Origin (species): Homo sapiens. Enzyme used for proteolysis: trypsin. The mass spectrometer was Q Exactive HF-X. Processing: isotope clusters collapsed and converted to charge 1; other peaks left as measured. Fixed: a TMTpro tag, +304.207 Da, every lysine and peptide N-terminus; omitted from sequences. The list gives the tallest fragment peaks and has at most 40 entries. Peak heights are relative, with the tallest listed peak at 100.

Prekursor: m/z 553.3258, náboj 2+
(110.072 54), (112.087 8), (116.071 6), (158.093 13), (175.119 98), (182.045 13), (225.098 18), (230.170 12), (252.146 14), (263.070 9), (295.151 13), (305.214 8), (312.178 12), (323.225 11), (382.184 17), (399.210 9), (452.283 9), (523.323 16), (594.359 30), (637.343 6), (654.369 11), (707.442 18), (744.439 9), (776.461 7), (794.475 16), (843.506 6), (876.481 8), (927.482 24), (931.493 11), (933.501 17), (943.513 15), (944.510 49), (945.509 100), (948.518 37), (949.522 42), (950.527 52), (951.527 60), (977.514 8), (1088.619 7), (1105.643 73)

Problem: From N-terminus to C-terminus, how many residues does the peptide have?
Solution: Length: 7 residues.

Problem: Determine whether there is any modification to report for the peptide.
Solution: No, nothing to report.

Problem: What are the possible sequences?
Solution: {"FAAISHR": "99%"}

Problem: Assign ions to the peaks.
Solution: 110.072: imm. H | 112.087: imm. R-NH3 | 158.093: y1-NH3 | 175.119: y1 | 295.151: y2-NH3 | 305.214: cleaved tag | 312.178: y2 | 382.184: y3-NH3 | 399.210: y3 | 452.283: b1 | 523.323: b2 | 594.359: b3 | 637.343: y6-NH3 | 654.369: y6 | 707.442: b4 | 776.461: b5-H2O | 794.475: b5 | 1105.643: parent

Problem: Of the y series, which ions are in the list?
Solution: y1, y2, y3 and y6.

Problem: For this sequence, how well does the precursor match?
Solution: The theoretical m/z is 553.3255, which gives an error of +0.5 ppm.

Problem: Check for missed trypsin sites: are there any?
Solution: No, none.